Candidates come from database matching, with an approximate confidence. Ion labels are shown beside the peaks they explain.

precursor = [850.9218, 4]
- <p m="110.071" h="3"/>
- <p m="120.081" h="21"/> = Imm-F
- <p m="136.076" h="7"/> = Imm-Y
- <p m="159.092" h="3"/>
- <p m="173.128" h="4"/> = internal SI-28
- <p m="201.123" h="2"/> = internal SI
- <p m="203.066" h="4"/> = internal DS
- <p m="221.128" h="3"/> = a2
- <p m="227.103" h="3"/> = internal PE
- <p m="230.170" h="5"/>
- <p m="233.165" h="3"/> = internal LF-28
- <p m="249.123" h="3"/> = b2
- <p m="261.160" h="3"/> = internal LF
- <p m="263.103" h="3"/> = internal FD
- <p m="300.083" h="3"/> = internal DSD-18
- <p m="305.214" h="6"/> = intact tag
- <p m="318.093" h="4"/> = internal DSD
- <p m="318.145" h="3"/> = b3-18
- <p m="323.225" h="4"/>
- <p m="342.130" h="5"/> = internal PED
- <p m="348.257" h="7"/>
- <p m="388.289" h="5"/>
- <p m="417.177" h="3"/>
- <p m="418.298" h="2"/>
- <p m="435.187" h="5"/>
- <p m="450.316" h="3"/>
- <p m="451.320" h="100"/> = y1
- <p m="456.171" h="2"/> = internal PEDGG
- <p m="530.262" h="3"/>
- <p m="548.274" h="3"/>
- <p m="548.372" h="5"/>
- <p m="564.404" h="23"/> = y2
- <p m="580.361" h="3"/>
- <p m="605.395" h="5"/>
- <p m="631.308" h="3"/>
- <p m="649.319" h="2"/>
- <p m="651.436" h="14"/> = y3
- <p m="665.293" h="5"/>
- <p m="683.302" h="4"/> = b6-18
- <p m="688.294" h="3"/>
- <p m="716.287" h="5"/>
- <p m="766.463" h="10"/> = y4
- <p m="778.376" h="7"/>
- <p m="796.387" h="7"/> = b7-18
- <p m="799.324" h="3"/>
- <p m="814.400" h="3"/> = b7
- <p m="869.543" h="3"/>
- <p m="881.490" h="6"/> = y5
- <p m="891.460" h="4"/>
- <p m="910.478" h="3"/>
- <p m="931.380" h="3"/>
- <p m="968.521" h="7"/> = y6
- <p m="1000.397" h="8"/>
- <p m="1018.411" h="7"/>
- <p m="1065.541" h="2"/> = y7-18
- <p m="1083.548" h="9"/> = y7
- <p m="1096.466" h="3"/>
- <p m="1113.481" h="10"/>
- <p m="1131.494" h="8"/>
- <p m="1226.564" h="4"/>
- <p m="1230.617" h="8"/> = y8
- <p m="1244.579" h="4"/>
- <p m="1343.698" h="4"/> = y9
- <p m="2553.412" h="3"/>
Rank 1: FTSYTTILPEDGGPYTNSILFDSDDSIK[TMTpro] [probable]
Explained intensity: 66%; Source protein: Transmembrane protein 132B (Tmem132b, A0A0G2K3D9); Precursor neutral mass: 3399.658 Da

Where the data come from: The sample was prepared from Rattus norvegicus. Protein digestion was performed with trypsin. Spectra were acquired on Q Exactive HF.